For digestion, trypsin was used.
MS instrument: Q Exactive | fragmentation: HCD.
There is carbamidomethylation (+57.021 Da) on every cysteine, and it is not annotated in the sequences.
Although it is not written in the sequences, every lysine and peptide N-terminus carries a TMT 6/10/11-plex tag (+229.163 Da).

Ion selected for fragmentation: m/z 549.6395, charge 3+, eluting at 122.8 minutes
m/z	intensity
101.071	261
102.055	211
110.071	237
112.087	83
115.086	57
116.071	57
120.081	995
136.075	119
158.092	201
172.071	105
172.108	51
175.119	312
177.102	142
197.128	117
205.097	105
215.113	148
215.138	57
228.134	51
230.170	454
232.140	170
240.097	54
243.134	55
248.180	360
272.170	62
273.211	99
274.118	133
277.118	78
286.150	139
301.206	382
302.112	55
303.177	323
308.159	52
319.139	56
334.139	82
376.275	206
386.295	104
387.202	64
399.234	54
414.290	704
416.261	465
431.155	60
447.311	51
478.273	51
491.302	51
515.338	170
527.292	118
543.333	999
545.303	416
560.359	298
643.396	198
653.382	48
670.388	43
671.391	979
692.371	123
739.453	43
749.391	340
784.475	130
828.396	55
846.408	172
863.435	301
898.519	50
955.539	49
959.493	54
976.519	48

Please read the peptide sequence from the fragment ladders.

The precursor appears at m/z 549.6395 with charge 3+; its neutral mass is 1645.897 Da.

We read the y series from the C-terminus, starting from water plus a proton (19.018):
y1 175.119: +156.101 = R
y2 232.140: +57.021 = G
y3 303.177: +71.037 = A
y4 416.261: +113.084 = L/I
y5 545.303: +129.042 = E
y6 692.371: +147.068 = F
y7 749.391: +57.020 = G
y8 863.435: +114.044 = N
y9 976.519: +113.084 = L/I
Taking the last y ion from MH+ leaves 670.38 = a gap of unknown composition

Take a proton (1.007) as the start and read the b series from the N-terminus:
b1 301.206: +300.199 = A with the terminal +229.16
b2 414.290: +113.084 = L/I
b3 543.333: +129.043 = E
b4 671.391: +128.058 = Q
b5 784.475: +113.084 = L/I
b6 898.519: +114.044 = N
b7 955.539: +57.020 = G

The match is ALEQLNGFELAGR (calculated mass 1645.899 Da). These steps cannot tell L from I.

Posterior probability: 0.99
What each peak is: 101.071 -> imm Q, 102.055 -> imm E, 112.087 -> imm R-NH3, 120.081 -> imm F, 158.092 -> y1-NH3, 172.071 -> internal-NG, 175.119 -> y1, 177.102 -> internal-GF-CO, 205.097 -> internal-GF, 215.113 -> y2-NH3, 215.138 -> internal-LE-CO, 228.134 -> internal-LN, 230.170 -> whole tag, 232.140 -> y2, 243.134 -> internal-LE, 273.211 -> a1, 277.118 -> internal-FE, 286.150 -> y3-NH3, 301.206 -> b1, 303.177 -> y3, 319.139 -> internal-NGF, 334.139 -> internal-GFE, 386.295 -> a2, 399.234 -> y4-NH3, 414.290 -> b2, 416.261 -> y4, 515.338 -> a3, 527.292 -> y5-H2O, 543.333 -> b3, 545.303 -> y5, 643.396 -> a4, 653.382 -> b4-H2O, 671.391 -> b4, 692.371 -> y6, 749.391 -> y7, 784.475 -> b5, 846.408 -> y8-NH3, 863.435 -> y8, 898.519 -> b6, 955.539 -> b7, 959.493 -> y9-NH3, 976.519 -> y9